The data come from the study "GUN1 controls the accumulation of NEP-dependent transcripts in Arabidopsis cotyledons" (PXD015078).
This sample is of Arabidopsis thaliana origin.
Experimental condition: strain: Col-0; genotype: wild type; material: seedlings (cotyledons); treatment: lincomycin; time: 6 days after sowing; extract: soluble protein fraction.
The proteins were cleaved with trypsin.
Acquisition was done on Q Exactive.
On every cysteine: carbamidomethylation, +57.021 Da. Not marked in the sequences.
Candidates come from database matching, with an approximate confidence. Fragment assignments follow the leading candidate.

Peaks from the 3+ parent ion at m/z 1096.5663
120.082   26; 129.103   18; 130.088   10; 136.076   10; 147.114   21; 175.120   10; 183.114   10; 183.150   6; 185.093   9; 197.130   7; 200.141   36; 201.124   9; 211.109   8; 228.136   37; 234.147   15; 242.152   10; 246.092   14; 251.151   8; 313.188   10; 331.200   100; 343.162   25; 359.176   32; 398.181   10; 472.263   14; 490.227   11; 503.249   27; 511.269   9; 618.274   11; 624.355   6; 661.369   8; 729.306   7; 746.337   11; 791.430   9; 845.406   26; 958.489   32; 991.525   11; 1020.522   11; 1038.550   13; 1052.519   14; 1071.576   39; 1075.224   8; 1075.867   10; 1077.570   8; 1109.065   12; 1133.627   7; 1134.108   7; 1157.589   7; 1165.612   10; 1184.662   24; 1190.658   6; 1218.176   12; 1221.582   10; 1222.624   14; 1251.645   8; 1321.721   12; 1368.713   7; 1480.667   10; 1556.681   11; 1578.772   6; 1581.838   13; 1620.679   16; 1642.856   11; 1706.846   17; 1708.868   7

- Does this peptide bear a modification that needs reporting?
  Yes. What should be reported: oxidation on M7.

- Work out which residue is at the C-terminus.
  Lysine, symbol K.

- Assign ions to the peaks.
  120.08 immonium F | 129.10 y1-H2O+ | 130.09 y1-NH3+ | 136.08 immonium Y | 147.11 y1+ | 185.09 int(PS) | 200.14 a2+ | 211.11 b2-NH3+ | 228.14 b2+ | 234.15 y2+ | 242.15 int(LQ) | 251.15 int(HL) | 313.19 y3-H2O+ | 331.20 y3+ | 343.16 b3+ | 490.23 int(M[+15.9949]WR) | 503.25 y5+ | 511.27 int(PYHL) | 618.27 y6+ | 624.36 int(PYHLI) | 661.37 y12++ | 729.31 y7-NH3+ | 746.34 y7+ | 791.43 y14++ | 845.41 y8+ | 958.49 y9+ | 1052.52 b16++ | 1071.58 y10+ | 1109.07 b17++ | 1157.59 b9-CH4SO+ | 1165.61 b18++ | 1184.66 y11+ | 1221.58 b9+ | 1321.72 y12+ | 1581.84 y14+ | 1642.86 b13-CH4SO+ | 1706.85 b13+

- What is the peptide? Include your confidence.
  NLDFLEM[+15.9949]WRPFLQPYHLIIVQDGDPSK 99%

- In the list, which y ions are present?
  y1, y2, y3, y5, y6, y7, y8, y9, y10, y11, y12 and y14.